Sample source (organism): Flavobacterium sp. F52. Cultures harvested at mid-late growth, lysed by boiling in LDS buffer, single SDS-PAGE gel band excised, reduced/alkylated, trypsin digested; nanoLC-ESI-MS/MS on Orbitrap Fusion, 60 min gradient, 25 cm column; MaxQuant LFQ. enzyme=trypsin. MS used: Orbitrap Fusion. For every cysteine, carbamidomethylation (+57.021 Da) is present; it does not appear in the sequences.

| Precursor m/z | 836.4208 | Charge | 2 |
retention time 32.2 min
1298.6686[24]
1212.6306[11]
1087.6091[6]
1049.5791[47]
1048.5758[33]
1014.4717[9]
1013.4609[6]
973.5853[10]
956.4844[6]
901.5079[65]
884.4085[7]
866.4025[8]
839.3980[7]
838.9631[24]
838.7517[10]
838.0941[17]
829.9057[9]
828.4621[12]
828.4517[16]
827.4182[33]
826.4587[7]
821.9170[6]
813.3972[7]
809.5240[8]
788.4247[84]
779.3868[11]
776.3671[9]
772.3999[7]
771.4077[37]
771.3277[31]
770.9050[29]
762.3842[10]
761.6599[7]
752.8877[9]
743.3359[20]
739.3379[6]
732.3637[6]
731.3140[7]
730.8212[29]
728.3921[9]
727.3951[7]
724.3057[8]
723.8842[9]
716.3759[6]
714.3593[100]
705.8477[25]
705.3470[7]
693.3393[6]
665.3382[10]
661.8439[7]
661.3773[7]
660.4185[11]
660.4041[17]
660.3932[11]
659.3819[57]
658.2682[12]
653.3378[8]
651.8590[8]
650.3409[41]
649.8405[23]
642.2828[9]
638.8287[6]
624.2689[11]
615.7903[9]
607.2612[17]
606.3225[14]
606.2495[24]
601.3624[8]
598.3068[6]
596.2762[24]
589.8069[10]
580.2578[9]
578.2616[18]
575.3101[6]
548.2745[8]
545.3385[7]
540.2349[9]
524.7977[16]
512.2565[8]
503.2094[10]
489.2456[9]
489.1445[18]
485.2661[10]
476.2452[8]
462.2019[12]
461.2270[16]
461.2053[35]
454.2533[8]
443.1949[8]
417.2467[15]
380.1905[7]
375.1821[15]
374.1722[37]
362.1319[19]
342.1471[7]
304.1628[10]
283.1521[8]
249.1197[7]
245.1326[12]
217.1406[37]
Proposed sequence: MIESYFIENKIER
ID confidence: confident, 99%
Molecular formula: C75H118N18O23S; Calculated mass: 1670.8338 Da; Mass error: -4.0 ppm; Cleavages seen: 11 of 12; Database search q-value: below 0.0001; Precursor neutral mass: 1670.827 Da
Fragment assignments: b2 = 245.1326 | y2 = 304.1628 | b3 = 374.1722 | y3 = 417.2467 | b4-H2O = 443.1949 | b4 = 461.2053 | y8++ = 524.7977 | y4 = 545.3385 | a5 = 596.2762 | y9++ = 606.3225 | b5 = 624.2689 | y10++ = 649.8405 | y5 = 659.3819 | y11-H2O++ = 705.3470 | y11-NH3++ = 705.8477 | y11++ = 714.3593 | y12-NH3++ = 762.3842 | y12++ = 770.9050 | y12++ isotope = 771.4077 | y6 = 788.4247 | precursor-H2O++ = 827.4182 | b7-H2O = 866.4025 | y7 = 901.5079 | b8 = 1013.4609 | y8 = 1048.5758 | y10 = 1298.6686